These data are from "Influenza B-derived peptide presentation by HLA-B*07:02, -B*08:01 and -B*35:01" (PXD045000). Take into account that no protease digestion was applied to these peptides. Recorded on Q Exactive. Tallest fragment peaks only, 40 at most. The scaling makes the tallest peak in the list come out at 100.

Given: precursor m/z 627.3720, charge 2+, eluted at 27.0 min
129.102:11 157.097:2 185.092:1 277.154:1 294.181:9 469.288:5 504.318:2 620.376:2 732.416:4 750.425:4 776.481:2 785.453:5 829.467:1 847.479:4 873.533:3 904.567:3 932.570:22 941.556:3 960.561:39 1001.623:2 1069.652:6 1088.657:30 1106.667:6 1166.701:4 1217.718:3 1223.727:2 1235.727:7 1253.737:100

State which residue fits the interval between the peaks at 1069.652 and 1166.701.
The match is proline (P): gap 97.049, residue mass 97.053.

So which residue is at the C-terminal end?
F, that is, phenylalanine.

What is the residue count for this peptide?
11 residues.

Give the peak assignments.
157.097 is a2+, 185.092 is b2+, 277.154 is y2-NH3+, 294.181 is y2+, 469.288 is b4+, 504.318 is y4+, 620.376 is internal PPSPIK, 732.416 is b7-H2O+, 750.425 is b7+, 785.453 is y7+, 829.467 is b8-H2O+, 847.479 is b8+, 932.570 is a9+, 941.556 is y8+, 960.561 is b9+, 1069.652 is y9+, 1088.657 is b10+, 1166.701 is y10+, 1253.737 is precursor+

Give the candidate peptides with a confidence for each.
1) SPKRPPSPIKF 0.99